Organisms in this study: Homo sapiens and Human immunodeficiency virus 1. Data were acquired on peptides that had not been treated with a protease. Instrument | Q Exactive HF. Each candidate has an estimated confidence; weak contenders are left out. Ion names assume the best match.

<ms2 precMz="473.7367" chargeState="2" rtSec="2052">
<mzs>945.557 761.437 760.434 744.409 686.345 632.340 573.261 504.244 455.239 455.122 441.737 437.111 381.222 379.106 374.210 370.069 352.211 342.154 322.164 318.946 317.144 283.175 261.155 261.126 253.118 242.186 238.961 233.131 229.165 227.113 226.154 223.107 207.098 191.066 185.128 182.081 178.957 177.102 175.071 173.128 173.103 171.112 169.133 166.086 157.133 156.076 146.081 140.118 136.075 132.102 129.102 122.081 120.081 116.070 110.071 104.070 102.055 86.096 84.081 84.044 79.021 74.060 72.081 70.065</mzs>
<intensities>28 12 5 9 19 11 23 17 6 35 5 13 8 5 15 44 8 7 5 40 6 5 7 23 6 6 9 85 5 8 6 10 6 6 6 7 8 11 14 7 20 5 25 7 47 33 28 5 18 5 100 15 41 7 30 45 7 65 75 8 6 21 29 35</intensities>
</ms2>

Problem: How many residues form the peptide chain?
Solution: 9 residues.

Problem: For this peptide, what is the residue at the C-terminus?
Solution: Histidine (H).

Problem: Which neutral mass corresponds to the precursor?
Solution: (m/z − 1.00728) × 2 = 945.459 Da.

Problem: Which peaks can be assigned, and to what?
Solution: 156.076: y1 +H, 227.113: y2 +A, 573.261: y6, 686.345: y7 +I, 261.126: b2 +M[Oxidation]I, 374.210: b3 +I, 233.131: a2, 441.737: prec-CH4SO^2, 74.060: T immonium, 86.096: L/I immonium, 110.071: H immonium

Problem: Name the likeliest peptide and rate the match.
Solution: M[Oxidation]IISGTTAH
Chance of being right: 0.98
Not ruled out: nothing close

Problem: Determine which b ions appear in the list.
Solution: b2 and b3.